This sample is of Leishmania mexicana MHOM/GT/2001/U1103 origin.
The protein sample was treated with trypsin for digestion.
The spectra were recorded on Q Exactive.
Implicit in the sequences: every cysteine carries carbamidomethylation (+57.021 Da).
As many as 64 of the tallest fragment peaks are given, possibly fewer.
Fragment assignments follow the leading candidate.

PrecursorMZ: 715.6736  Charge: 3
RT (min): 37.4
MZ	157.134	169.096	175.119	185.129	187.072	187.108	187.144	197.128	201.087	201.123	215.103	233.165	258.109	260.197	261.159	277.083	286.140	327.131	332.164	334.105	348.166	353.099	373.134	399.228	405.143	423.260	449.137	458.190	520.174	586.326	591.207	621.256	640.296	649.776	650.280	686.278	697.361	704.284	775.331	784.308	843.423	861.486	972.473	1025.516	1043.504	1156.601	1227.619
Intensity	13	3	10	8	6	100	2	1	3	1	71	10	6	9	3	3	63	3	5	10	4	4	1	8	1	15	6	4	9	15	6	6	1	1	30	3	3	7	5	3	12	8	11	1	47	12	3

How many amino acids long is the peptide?
The peptide is 19 residues long.

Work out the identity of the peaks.
157.134	int. AI-CO
185.129	int. AI
187.072	int. AD
187.108	a2
201.087	int. AE
215.103	b2
258.109	int. EQ
260.197	y2
277.083	int. EM[Oxidation]
286.140	b3
332.164	int. M[Oxidation]AI
334.105	int. GEM[Oxidation]
373.134	int. ADGE
399.228	b4
405.143	int. GEM[Oxidation]A
423.260	y3
449.137	int. DGEM[Oxidation]
458.190	int. AEEQ
586.326	y4
697.361	y5-NH3
843.423	y6
972.473	y7
1043.504	y8
1156.601	y9
1227.619	y10

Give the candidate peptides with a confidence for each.
DVAIADGEM[Oxidation]AIAEEQYYIK
P(correct): 0.99
Also possible: n/a

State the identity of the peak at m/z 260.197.
The ion at m/z 260.197 is y2, corresponding to the last 2 residues (IK), charge 1+.